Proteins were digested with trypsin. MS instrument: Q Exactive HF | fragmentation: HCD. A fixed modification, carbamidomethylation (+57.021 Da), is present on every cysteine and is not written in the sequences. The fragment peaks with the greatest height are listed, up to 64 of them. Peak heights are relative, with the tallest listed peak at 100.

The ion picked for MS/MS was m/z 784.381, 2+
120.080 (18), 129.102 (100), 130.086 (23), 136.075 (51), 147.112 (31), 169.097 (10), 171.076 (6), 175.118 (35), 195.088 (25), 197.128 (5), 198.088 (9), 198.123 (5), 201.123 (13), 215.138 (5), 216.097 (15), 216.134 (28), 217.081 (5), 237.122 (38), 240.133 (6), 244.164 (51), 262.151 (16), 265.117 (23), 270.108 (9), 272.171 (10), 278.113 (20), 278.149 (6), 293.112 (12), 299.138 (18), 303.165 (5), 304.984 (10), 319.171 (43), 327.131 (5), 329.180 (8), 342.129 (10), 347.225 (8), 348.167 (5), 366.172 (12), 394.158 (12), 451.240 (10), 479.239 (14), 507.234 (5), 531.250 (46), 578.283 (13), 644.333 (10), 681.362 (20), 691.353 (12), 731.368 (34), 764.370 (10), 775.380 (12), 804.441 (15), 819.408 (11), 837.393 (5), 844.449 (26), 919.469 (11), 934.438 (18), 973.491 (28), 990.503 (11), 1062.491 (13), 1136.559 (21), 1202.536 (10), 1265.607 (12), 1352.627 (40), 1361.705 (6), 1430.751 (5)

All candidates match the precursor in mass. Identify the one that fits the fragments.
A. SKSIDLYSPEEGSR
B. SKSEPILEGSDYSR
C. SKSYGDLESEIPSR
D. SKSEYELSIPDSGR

Candidate D, SKSEYELSIPDSGR. Matched b and y ion counts: 7 for A, 7 for B, 6 for C and 13 for D.

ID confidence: 0.99
Peak assignments:
mz,ion
175.12,y1
319.17,y3
531.25,y5
644.33,y6
731.37,y7
844.45,y8
973.49,y9
1136.56,y10
1265.61,y11
1352.63,y12
216.13,b2
303.17,b3
837.39,b7
198.12,b2-H2O
775.38,parent-H2O²⁺
136.08,Y immonium